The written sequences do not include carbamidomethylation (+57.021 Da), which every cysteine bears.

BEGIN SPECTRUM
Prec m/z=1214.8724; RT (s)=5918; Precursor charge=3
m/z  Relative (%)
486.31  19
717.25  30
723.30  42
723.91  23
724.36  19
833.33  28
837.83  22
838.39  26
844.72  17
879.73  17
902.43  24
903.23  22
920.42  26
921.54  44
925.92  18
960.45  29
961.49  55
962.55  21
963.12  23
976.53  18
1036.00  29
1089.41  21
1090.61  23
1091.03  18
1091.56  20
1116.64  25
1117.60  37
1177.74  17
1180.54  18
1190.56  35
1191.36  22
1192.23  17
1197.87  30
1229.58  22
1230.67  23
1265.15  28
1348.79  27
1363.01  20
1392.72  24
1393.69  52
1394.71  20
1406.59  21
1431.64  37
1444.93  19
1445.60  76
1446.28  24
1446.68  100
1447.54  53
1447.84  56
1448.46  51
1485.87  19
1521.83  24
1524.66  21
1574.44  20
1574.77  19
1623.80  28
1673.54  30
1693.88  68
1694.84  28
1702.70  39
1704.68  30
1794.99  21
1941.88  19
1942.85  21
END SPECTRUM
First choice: GAGDPYNASSPVLYQTATFEQPSATEGGEYDYTR - fairly high
PTMs: none
Formula: C159H228N40O59
Theoretical neutral mass: 3641.6070 Da
Precursor mass error: -3.2 ppm
Intensity explained: 25%
Bonds covered: 12 of 33
Neutral mass: 3641.595 Da
Order not fixed by the main ion series: G1-S9, P11-V12, Q15-F19, E20-Q21, S23-A24, G27-E29, Y30-R34
Fragment annotation: y13 at 1445.60; y13^2 at 723.30; y15 at 1702.70; y10 at 1190.56; y5 at 717.25; y8 at 960.45; b9 at 833.33; y12 at 1348.79; b10 at 920.42; b12 at 1116.64; b14 at 1392.72; b10-H2O at 902.43; b21-H2O^2 at 1090.61; b13 at 1229.58; y9 at 1089.41

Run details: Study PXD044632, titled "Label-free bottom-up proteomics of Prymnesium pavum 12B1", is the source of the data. Species sampled: Prymnesium parvum. Conditions of this sample: strain: 12B1; material: lyophilized cell pellet; extract: tryptic peptides (urea/SDS lysate). Proteolytic enzyme: trypsin. The peptide ions were fragmented by CID; the mass spectrometer was Orbitrap Fusion. Fragment m/z values are accurate only to about 0.5.